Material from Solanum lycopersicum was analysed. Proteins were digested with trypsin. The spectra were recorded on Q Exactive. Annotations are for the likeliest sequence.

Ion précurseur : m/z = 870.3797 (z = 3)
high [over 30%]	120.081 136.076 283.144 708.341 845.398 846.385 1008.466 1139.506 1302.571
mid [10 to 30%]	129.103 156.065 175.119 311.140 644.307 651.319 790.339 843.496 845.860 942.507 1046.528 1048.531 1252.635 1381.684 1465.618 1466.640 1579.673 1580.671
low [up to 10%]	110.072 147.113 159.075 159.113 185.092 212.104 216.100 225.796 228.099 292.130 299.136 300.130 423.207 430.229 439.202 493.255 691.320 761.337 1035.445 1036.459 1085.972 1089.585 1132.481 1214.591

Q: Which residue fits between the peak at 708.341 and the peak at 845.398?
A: Gap of 137.057 observed, consistent with residue mass 137.059 for histidine (H).

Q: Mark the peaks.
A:
175.119  y1
493.255  y4
651.319  y6
708.341  y7
845.398  y8
423.207  y8^2
1008.466  y9
1139.506  y10
1302.571  y11
1465.618  y12
1579.673  y13
790.339  y13^2
1035.445  y18^2
1085.972  y19^2
311.140  b2
439.202  b3
691.320  y7-NH3
845.860  y14-NH3^2
283.144  a2
159.075  internal-TG
216.100  internal-TN
292.130  internal-YQ
110.072  imm(H)
120.081  imm(F)
136.076  imm(Y)
1580.671  y13 13C

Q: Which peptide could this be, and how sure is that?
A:
1. FYQTGGTFQNYYMYHGGTNFGR, probability 0.99